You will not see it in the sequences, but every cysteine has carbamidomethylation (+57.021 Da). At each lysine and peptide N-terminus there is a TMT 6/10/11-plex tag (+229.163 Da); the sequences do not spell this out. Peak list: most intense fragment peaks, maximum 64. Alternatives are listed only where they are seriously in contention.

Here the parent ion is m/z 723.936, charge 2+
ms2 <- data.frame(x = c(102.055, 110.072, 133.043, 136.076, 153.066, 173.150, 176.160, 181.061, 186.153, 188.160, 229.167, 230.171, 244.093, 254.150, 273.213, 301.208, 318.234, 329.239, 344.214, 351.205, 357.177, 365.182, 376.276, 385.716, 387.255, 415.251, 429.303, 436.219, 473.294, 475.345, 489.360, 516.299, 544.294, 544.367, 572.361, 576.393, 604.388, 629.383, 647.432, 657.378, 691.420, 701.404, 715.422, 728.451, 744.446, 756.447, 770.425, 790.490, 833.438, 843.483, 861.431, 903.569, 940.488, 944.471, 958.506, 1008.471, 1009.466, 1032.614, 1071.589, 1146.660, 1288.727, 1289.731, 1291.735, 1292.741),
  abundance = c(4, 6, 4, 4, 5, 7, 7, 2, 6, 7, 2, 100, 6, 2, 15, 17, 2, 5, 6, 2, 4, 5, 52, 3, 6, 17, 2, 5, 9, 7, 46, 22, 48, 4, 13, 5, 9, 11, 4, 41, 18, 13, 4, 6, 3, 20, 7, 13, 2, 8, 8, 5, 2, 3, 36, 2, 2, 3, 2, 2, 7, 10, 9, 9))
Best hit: ANELVSDIK (confident, 99%)
Modifications: only the fixed ones
Monoisotopic mass: 1445.8495 Da
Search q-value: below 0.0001
Order not shown by the fragments: none
Ions assigned:
102.06,Imm-E
230.17,tag ion
244.09,int. NE
273.21,a1
301.21,b1
357.18,int. NEL
376.28,y1
387.26,a2
415.25,b2
489.36,y2
516.30,a3
544.29,b3
604.39,y3
629.38,a4
657.38,b4
691.42,y4
715.42,prec-NH3 2+
728.45,a5
756.45,b5
790.49,y5
843.48,b6
903.57,y6
940.49,b7-H2O
958.51,b7
1032.61,y7
1071.59,b8
1146.66,y8

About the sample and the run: Organism(s): Mus musculus. Sample conditions: material: skeletal muscle. Cleaved with trypsin. Spectra from Q Exactive HF.